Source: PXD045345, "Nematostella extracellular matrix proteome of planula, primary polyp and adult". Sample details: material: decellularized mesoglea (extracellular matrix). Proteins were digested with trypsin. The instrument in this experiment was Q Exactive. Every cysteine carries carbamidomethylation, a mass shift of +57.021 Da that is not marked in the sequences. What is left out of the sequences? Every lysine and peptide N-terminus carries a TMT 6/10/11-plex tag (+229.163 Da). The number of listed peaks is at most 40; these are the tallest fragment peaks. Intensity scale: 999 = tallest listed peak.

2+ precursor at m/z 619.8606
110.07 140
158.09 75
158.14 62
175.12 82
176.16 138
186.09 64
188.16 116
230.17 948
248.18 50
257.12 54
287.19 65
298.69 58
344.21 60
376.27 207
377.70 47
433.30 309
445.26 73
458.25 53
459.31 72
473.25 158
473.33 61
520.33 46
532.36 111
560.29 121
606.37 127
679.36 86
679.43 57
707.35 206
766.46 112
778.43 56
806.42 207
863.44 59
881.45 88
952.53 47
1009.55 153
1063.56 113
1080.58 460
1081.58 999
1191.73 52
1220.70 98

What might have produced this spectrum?
  GGESFVGK	99%

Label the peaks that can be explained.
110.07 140 n/a
158.09 75 n/a
158.14 62 n/a
175.12 82 n/a
176.16 138 n/a
186.09 64 n/a
188.16 116 n/a
230.17 948 cleaved tag
248.18 50 n/a
257.12 54 n/a
287.19 65 b1
298.69 58 n/a
344.21 60 b2
376.27 207 y1
377.70 47 n/a
433.30 309 y2
445.26 73 a3
458.25 53 n/a
459.31 72 n/a
473.25 158 b3
473.33 61 n/a
520.33 46 n/a
532.36 111 y3
560.29 121 b4
606.37 127 n/a
679.36 86 a5
679.43 57 y4
707.35 206 b5
766.46 112 y5
778.43 56 a6
806.42 207 b6
863.44 59 b7
881.45 88 n/a
952.53 47 y7
1009.55 153 n/a
1063.56 113 n/a
1080.58 460 n/a
1081.58 999 n/a
1191.73 52 n/a
1220.70 98 n/a